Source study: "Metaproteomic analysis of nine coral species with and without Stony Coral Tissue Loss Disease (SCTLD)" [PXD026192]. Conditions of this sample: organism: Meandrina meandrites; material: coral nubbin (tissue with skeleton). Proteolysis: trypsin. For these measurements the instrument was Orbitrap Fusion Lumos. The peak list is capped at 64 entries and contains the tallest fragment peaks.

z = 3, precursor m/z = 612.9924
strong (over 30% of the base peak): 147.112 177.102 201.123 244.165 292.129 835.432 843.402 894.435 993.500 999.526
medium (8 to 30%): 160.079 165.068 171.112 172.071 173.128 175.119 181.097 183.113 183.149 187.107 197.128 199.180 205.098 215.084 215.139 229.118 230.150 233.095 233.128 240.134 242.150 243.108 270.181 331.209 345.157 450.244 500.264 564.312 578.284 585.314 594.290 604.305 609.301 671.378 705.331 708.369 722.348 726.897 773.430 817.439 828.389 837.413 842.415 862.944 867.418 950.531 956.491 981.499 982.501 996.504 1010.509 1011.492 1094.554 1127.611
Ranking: {"GFYQLTKPETIQFHK": "99%"}
Modifications: none
Monoisotopic mass: 1835.9570 Da
Precursor error: -0.9 ppm
Explained intensity: 26%
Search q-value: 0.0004
Measured neutral mass: 1835.955 Da
Residues the ladder does not order: G1-F2, Y3-Q4, P8-E9, T10-H14
What each peak is: 147.11 (y1) | 773.43 (y6) | 999.53 (y8) | 500.26 (y8²⁺) | 1127.61 (y9) | 564.31 (y9²⁺) | 671.38 (y11²⁺) | 205.10 (b2) | 609.30 (b5) | 982.50 (y8-NH3) | 726.90 (y12-NH3²⁺) | 837.41 (b14-NH3²⁺) | 177.10 (a2)